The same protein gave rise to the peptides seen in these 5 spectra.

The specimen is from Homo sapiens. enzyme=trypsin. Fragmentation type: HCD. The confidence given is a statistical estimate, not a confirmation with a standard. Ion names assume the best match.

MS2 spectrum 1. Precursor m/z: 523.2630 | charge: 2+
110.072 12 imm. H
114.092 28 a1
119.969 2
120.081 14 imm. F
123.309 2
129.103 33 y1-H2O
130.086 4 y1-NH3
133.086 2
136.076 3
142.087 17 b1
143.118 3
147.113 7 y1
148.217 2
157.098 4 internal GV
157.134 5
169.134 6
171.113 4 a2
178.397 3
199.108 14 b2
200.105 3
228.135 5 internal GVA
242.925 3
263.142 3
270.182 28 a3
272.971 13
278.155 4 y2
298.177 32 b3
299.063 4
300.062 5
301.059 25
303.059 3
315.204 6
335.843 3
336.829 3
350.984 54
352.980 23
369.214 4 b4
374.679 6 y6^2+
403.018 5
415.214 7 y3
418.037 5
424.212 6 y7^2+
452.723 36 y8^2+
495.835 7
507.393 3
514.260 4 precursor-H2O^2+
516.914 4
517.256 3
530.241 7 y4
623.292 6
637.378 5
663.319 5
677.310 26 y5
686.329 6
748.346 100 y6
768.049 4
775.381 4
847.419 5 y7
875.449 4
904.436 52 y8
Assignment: (ac)-VGVAFDHMK
How sure: very high, 99%
Lower-ranked matches: none close

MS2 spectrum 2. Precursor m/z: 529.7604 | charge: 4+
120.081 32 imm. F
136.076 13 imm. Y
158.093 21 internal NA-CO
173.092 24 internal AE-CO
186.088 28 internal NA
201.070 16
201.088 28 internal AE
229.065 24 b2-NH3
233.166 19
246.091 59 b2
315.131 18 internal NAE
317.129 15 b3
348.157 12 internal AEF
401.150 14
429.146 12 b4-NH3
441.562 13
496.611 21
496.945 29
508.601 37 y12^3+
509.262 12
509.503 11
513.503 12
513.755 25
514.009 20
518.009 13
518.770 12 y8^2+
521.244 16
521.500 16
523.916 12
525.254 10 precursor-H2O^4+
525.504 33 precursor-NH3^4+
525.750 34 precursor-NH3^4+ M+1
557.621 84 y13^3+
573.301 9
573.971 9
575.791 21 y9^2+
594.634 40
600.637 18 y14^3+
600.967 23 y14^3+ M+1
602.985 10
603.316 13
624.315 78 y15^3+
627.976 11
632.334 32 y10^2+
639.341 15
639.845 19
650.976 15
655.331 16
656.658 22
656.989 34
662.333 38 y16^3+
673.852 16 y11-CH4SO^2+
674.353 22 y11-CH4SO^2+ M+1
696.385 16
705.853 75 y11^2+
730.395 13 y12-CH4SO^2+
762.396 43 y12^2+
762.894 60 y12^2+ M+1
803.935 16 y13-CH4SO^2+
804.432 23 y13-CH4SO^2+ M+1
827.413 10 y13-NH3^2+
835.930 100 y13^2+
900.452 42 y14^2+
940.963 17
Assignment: MNAEFIM(ox)LNHFSQRYAK
How sure: very high, 99%
Lower-ranked matches: none close

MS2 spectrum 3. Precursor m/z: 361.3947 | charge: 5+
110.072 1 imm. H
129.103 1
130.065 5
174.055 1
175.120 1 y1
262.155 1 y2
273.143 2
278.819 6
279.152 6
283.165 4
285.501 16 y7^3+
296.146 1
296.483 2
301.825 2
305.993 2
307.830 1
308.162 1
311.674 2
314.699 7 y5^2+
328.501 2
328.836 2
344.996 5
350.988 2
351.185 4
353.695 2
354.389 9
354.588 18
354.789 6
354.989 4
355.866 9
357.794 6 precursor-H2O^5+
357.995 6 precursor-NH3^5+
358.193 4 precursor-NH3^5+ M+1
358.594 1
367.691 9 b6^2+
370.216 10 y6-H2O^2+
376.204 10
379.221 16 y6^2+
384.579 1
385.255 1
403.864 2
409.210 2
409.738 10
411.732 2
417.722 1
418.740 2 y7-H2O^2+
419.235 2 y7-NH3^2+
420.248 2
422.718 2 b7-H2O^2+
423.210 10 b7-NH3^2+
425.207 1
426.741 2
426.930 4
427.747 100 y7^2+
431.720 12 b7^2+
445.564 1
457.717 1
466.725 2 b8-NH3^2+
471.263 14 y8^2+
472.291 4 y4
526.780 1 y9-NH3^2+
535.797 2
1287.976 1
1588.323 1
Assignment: GKHQPWQSPERPLSR
How sure: very high, 99%
Lower-ranked matches: none close

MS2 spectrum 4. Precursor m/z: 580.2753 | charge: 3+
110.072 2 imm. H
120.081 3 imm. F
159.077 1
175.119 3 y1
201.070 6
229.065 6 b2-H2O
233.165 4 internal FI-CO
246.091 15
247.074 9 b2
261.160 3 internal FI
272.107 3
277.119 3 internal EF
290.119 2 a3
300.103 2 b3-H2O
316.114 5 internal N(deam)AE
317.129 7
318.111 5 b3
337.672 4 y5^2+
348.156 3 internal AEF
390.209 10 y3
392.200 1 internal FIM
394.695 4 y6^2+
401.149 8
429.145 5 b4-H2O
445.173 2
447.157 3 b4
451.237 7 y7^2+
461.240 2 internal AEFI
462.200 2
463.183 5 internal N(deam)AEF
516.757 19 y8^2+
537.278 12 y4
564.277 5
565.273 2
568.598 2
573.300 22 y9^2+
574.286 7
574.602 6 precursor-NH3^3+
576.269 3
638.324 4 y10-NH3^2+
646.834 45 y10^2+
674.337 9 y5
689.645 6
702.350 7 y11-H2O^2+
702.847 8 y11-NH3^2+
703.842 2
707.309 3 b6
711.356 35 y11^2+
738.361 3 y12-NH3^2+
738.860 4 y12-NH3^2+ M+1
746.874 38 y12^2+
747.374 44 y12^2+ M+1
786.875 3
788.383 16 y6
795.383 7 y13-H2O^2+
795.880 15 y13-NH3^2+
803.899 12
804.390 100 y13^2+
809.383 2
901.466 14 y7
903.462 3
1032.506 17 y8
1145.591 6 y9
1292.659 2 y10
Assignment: MN(deam)AEFIMLNHFSQR
How sure: very high, 99%
Lower-ranked matches: none close

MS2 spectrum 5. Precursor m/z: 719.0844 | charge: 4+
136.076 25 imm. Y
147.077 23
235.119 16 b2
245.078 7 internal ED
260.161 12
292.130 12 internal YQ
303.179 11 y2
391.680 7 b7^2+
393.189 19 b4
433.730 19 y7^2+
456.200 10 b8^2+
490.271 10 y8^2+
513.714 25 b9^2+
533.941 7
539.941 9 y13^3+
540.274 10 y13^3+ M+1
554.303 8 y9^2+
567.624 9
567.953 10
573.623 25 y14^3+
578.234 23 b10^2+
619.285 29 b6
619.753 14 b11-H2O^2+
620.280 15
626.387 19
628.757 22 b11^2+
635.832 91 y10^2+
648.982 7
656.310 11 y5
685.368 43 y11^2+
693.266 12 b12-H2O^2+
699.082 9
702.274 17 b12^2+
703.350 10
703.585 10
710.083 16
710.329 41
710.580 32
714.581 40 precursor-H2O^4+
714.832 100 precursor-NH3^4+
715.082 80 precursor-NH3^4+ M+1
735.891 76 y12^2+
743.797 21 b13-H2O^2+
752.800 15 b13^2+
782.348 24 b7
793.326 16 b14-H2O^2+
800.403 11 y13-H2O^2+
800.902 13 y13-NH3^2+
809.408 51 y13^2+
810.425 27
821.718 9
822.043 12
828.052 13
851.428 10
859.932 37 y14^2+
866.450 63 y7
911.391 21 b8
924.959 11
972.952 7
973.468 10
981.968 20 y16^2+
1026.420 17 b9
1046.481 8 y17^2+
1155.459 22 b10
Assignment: PHSAPEYEDETM(ox)TVYQIPIHSEQR
How sure: very high, 99%
Lower-ranked matches: none close

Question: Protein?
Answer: Zinc phosphodiesterase ELAC protein 2 (ELAC2, Q9BQ52).

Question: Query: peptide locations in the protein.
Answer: PHSAPEYEDETMTVYQIPIHSEQR (167-190), GKHQPWQSPERPLSR (192-206), MNAEFIMLNHFSQR (715-728), MNAEFIMLNHFSQRYAK (715-731), VGVAFDHMK (743-751).

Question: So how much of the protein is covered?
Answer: 8% of the sequence (65 out of 826 residues).